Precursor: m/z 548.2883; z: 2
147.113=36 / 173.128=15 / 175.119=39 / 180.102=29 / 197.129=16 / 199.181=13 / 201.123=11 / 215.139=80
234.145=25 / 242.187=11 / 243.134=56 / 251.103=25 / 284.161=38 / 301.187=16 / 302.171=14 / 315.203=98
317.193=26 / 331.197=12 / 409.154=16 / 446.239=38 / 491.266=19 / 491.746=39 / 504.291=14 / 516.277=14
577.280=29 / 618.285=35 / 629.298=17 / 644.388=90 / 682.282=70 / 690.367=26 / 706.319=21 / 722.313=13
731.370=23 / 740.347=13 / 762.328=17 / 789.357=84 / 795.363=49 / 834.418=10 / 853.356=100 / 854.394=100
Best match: LKNYMMPAK
Chance of being right: 99%
Other candidates: n/a
Modified residues: none | Chemical formula: C49H82N12O12S2 | Monoisotopic mass: 1094.5617 Da | Mass error: +0.4 ppm | Share of listed intensity explained: 28% | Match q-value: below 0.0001 | Protein match: Leucine--tRNA ligase, cytoplasmic (Lars1, Q8BMJ2) | Residues: 915-923 | Organism: Mus musculus | Precursor neutral mass: 1094.562 Da
Peak assignments: y7 at 854.39, y3 at 315.20, y8(2+) at 491.75, y4 at 446.24, y1 at 147.11, y5 at 577.28, int. NYM at 409.15, y6 at 740.35, y2-17 at 201.12, b2 at 242.19

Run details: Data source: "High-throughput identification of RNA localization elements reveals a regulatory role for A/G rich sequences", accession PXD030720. Taxon: Mus musculus. The study identifies RNA sequence elements in mouse 3′ UTRs that direct transcripts to neurites, using a massively parallel reporter assay in neuronal cell lines. Proteins binding the identified localization elements were found by pull-down with desthiobiotinylated RNA probes from lysates of differentiated CAD or N2a cells, followed by LC-MS/MS. Experimental condition: material: RNA pull-down eluate from differentiated neuronal cell lysate; extract: desthiobiotinylated RNA affinity purification. The digestion used trypsin. Measurements were performed with Q Exactive HF as the instrument. The peak lists were processed by MaxQuant, which moves fragments of known charge to their 1+ m/z.